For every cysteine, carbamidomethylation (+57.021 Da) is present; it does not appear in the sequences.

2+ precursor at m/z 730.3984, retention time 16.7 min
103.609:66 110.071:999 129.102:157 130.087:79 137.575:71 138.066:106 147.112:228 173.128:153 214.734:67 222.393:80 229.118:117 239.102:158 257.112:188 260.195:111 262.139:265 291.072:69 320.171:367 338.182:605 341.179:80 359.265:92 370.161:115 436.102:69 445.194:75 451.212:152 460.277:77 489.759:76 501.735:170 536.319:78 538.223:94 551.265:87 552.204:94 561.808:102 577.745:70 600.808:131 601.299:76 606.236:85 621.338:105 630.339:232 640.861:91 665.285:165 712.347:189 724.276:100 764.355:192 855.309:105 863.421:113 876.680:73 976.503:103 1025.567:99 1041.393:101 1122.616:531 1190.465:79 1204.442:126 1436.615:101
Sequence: SLHPDDSHIVVLK, probability 99%
Monoisotopic mass: 1458.7831 Da; Error: -0.6 ppm; Bonds covered: 9 of 12; Order not fixed by the main ion series: S1-L2, S7-H8
Explained peaks:
103.609 66 unassigned
110.071 999 imm(H)
129.102 157 y1-18
130.087 79 y1-17
137.575 71 unassigned
138.066 106 unassigned
147.112 228 y1
173.128 153 a2
214.734 67 unassigned
222.393 80 unassigned
229.118 117 unassigned
239.102 158 unassigned
257.112 188 unassigned
260.195 111 y2
262.139 265 unassigned
291.072 69 unassigned
320.171 367 b3-18
338.182 605 b3
341.179 80 unassigned
359.265 92 y3
370.161 115 unassigned
436.102 69 unassigned
445.194 75 b8(2+)
451.212 152 unassigned
460.277 77 unassigned
489.759 76 unassigned
501.735 170 b9(2+)
536.319 78 unassigned
538.223 94 unassigned
551.265 87 b10(2+)
552.204 94 internal PDDSH
561.808 102 y10(2+)
577.745 70 unassigned
600.808 131 b11(2+)
601.299 76 unassigned
606.236 85 unassigned
621.338 105 y11-18(2+)
630.339 232 y11(2+)
640.861 91 unassigned
665.285 165 b6
712.347 189 unassigned
724.276 100 unassigned
764.355 192 unassigned
855.309 105 unassigned
863.421 113 unassigned
876.680 73 unassigned
976.503 103 unassigned
1025.567 99 y9
1041.393 101 unassigned
1122.616 531 y10
1190.465 79 unassigned
1204.442 126 unassigned
1436.615 101 unassigned

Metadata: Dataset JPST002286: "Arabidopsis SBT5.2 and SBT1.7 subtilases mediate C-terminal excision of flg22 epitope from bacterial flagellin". Sample conditions: organism: Arabidopsis thaliana; strain: Columbia; material: native 2D gel piece of submerged culture medium; genotype: wild type; medium: B5 liquid medium with 1% sucrose; extract: in-gel Lys-C/trypsin digest. The protein sample was treated with trypsin for digestion. Acquired on Q Exactive with HCD.